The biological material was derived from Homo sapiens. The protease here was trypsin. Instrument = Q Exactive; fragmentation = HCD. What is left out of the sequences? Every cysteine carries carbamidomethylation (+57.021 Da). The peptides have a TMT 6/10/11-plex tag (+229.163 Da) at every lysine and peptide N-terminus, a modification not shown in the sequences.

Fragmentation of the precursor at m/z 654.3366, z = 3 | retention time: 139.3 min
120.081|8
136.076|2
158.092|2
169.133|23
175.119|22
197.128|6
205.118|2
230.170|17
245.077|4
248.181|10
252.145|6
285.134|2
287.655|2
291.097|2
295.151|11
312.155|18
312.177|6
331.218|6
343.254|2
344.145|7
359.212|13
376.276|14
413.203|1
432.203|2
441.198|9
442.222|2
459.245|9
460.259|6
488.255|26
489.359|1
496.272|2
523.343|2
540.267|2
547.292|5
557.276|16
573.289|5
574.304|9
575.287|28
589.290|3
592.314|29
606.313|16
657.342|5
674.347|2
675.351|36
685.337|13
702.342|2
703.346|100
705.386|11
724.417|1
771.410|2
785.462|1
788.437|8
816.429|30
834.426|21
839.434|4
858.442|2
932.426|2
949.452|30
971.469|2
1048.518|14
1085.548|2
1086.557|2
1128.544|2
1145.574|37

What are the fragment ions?
| m/z | ion |
|---|---|
| 120.08 | immonium F |
| 158.09 | y1-17 |
| 169.13 | int. PV-28 |
| 175.12 | y1 |
| 197.13 | int. PV |
| 230.17 | tag ion |
| 245.08 | int. DE |
| 285.13 | int. FH |
| 295.15 | y2-17 |
| 312.16 | int. PVD |
| 312.18 | y2 |
| 331.22 | a1 |
| 344.15 | int. VDE |
| 359.21 | b1 |
| 432.20 | int. FFH |
| 441.20 | int. PVDE |
| 442.22 | y3-17 |
| 459.25 | y3 |
| 460.26 | a2 |
| 488.26 | b2 |
| 540.27 | int. PVDEV |
| 547.29 | a3 |
| 557.28 | b3-18 |
| 573.29 | y9^2 |
| 575.29 | b3 |
| 589.29 | y4-17 |
| 606.31 | y4 |
| 675.35 | a4 |
| 685.34 | b4-18 |
| 703.35 | b4 |
| 705.39 | y5 |
| 788.44 | a5 |
| 816.43 | b5 |
| 834.43 | y6 |
| 932.43 | y7-17 |
| 949.45 | y7 |
| 1048.52 | y8 |
| 1128.54 | y9-17 |
| 1145.57 | y9 |

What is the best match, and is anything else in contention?
#1 EESQIPVDEVFFHR (almost certain)

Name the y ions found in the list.
y1, y2, y3, y4, y5, y6, y7, y8 and y9.

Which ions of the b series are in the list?
b1, b2, b3, b4 and b5.

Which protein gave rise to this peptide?
CCAAT/enhancer-binding protein zeta (CEBPZ, Q03701), residues 803 to 816.

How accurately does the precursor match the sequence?
theoretical_mz=654.3371; error=-0.7 ppm.